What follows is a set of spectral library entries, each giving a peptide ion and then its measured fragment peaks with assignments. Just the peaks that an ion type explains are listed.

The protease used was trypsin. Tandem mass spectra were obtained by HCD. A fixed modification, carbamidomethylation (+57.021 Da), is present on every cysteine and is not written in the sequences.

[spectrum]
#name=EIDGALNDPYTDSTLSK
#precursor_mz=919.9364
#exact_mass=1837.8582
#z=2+
m/z (Th)|rel_int|label
147.11|6.0|y(1)+
215.14|35.2|a(2)+
225.12|10.2|b(2)-H2O+
234.14|9.0|y(2)+
244.09|26.1|internal-DGA
356.19|11.9|internal-GALN
397.17|45.3|b(4)-H2O+
440.21|6.9|internal-LNDP
468.21|26.4|b(5)-H2O+
486.22|27.9|b(5)+
535.31|28.1|y(5)+
650.34|11.4|y(6)+
751.38|14.3|y(7)+
1011.50|100.0|y(9)+
1126.52|46.7|y(10)+
1240.57|36.8|y(11)+
1336.63|11.0|y(12)-NH3+
1353.64|11.1|y(12)+
Probability: 0.99

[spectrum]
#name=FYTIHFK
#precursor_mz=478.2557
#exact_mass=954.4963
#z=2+
m/z (Th)|rel_int|label
147.11|26.5|y(1)+
283.14|99.5|a(2)+
294.18|26.6|y(2)+
352.20|75.2|internal-TIH
431.24|80.0|y(3)+
499.27|8.1|internal-TIHF
515.26|14.0|internal-YTIH
544.33|14.4|y(4)+
645.37|100.0|y(5)+
662.32|8.1|b(5)+
808.43|23.7|y(6)+
Probability: 0.99